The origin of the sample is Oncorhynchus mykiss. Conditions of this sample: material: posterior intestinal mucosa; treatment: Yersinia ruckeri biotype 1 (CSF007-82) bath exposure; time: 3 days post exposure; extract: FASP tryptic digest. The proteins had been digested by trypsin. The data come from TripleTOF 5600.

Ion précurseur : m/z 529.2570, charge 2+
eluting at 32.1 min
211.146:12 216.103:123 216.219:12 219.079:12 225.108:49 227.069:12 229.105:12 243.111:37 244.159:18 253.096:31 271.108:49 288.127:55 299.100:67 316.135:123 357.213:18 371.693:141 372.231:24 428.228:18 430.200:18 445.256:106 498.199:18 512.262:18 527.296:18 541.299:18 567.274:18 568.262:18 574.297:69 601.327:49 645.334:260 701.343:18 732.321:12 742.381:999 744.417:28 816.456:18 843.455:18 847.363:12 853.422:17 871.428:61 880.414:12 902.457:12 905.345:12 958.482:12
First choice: WEPAEGNVR
Estimated confidence: 99%
Other possibilities: nothing close
Modified residues: none | Elemental formula: C46H68N14O15 | Calculated mass: 1056.4989 Da | Explained intensity: 68% | Precursor neutral mass: 1056.499 Da | Order not shown by the fragments: G6-R9
Assigned peaks:
316.14: b2
371.69: y7(2+)
428.23: y4-NH3
445.26: y4
574.30: y5
645.33: y6
742.38: y7
853.42: y8-H2O
871.43: y8